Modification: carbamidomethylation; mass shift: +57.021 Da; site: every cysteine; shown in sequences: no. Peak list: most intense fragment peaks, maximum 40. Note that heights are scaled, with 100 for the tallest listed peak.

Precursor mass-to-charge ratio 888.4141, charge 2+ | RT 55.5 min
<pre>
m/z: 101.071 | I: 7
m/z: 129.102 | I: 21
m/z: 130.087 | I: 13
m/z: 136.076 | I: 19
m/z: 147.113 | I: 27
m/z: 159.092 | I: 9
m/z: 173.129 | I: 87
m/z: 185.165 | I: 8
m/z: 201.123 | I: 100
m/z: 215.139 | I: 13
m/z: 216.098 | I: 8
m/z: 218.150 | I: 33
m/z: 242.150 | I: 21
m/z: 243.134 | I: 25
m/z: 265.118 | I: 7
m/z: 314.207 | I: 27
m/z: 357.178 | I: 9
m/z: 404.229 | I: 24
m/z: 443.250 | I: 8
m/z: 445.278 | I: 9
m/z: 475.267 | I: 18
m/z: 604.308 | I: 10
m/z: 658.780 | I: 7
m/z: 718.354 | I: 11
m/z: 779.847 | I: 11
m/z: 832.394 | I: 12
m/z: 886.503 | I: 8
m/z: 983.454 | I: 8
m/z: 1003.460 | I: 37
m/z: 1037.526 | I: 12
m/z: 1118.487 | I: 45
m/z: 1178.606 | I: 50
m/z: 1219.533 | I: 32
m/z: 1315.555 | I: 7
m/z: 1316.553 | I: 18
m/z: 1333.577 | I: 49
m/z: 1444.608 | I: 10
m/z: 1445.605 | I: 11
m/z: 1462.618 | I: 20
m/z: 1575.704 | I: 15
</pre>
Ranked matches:
- TVLQ[Deamidated]NTDGNNNEAWAK (99%)
Theoretical neutral mass: 1774.8122 Da | Precursor mass error: +0.8 ppm | Backbone bonds with an ion: 13 of 15 | From protein: Lactotransferrin (LTF, P02788)
Marked peaks: [(129.10, "y1-H2O"), (130.09, "y1-NH3"), (147.11, "y1"), (159.09, "immonium W"), (173.13, "a2"), (201.12, "b2"), (215.14, "int(LQ[Deamidated]-CO)"), (216.10, "int(NT)"), (218.15, "y2"), (243.13, "int(LQ[Deamidated])"), (314.21, "b3"), (357.18, "int(LQ[Deamidated]N)"), (404.23, "y3"), (443.25, "b4"), (475.27, "y4"), (604.31, "y5"), (658.78, "y12-NH3++"), (718.35, "y6"), (779.85, "y14-NH3++"), (832.39, "y7"), (1003.46, "y9"), (1118.49, "y10"), (1219.53, "y11"), (1315.56, "y12-H2O"), (1316.55, "y12-NH3"), (1333.58, "y12"), (1444.61, "y13-H2O"), (1445.61, "y13-NH3"), (1462.62, "y13"), (1575.70, "y14")]

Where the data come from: organism=Homo sapiens. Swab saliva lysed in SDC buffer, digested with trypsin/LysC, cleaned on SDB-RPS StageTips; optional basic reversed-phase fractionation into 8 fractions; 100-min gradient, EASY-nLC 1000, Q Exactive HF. Method used for fragmentation: HCD.